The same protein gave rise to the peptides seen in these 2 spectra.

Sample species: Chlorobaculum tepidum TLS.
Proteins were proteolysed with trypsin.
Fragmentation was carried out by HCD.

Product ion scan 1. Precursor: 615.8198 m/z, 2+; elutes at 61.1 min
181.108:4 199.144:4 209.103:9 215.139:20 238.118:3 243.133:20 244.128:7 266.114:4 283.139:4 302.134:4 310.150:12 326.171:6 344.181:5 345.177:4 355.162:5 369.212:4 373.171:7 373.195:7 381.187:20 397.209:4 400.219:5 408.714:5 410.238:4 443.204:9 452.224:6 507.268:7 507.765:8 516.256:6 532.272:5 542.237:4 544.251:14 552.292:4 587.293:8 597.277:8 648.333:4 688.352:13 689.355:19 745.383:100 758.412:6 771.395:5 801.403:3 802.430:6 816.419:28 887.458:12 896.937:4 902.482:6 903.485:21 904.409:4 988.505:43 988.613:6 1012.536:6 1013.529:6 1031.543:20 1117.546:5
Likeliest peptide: IETAAPSGESLR
Match probability: 0.99
Ion assignments:
181.108 4 ?
199.144 4 ?
209.103 9 ?
215.139 20 a2
238.118 3 ?
243.133 20 b2
244.128 7 int(TAA)
266.114 4 ?
283.139 4 ?
302.134 4 int(ETA)
310.150 12 ?
326.171 6 b3-H2O
344.181 5 b3
345.177 4 ?
355.162 5 ?
369.212 4 ?
373.171 7 int(ETAA)
373.195 7 y7^2
381.187 20 ?
397.209 4 b4-H2O
400.219 5 ?
408.714 5 y8^2
410.238 4 ?
443.204 9 ?
452.224 6 ?
507.268 7 ?
507.765 8 ?
516.256 6 ?
532.272 5 ?
542.237 4 ?
544.251 14 ?
552.292 4 ?
587.293 8 ?
597.277 8 ?
648.333 4 y6
688.352 13 ?
689.355 19 ?
745.383 100 y7
758.412 6 ?
771.395 5 ?
801.403 3 ?
802.430 6 ?
816.419 28 y8
887.458 12 y9
896.937 4 ?
902.482 6 ?
903.485 21 ?
904.409 4 ?
988.505 43 y10
988.613 6 ?
1012.536 6 ?
1013.529 6 ?
1031.543 20 ?
1117.546 5 y11

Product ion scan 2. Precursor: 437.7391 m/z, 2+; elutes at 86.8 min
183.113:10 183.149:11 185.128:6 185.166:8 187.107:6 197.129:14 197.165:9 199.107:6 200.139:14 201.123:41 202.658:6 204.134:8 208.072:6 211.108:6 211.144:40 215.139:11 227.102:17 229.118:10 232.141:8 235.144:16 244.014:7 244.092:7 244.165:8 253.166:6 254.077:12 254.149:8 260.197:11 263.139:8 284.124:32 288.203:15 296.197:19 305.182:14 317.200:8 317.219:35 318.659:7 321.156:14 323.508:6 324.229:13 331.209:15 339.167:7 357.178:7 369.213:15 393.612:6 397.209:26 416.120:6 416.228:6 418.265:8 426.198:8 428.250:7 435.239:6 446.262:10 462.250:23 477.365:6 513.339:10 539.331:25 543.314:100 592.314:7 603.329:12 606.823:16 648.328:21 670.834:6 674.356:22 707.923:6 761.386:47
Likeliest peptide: LSMPEGLK
Match probability: 0.99
Ion assignments:
183.113 10 b2-H2O
183.149 11 ?
185.128 6 ?
185.166 8 ?
187.107 6 ?
197.129 14 ?
197.165 9 ?
199.107 6 ?
200.139 14 ?
201.123 41 b2
202.658 6 ?
204.134 8 ?
208.072 6 ?
211.108 6 ?
211.144 40 ?
215.139 11 ?
227.102 17 ?
229.118 10 ?
232.141 8 ?
235.144 16 ?
244.014 7 ?
244.092 7 ?
244.165 8 ?
253.166 6 ?
254.077 12 ?
254.149 8 ?
260.197 11 y2
263.139 8 ?
284.124 32 int(PEG)
288.203 15 ?
296.197 19 ?
305.182 14 ?
317.200 8 ?
317.219 35 y3
318.659 7 ?
321.156 14 ?
323.508 6 ?
324.229 13 ?
331.209 15 ?
339.167 7 ?
357.178 7 ?
369.213 15 ?
393.612 6 ?
397.209 26 int(PEGL)
416.120 6 ?
416.228 6 ?
418.265 8 ?
426.198 8 ?
428.250 7 y4-H2O
435.239 6 ?
446.262 10 y4
462.250 23 ?
477.365 6 ?
513.339 10 ?
539.331 25 ?
543.314 100 y5
592.314 7 ?
603.329 12 ?
606.823 16 ?
648.328 21 ?
670.834 6 ?
674.356 22 y6
707.923 6 ?
761.386 47 y7

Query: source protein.
Replication restart protein PriA (priA, Q8KD67).

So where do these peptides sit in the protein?
LSMPEGLK (20-27), IETAAPSGESLR (253-264).

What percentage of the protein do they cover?
20 of the 811 residues, or 2%.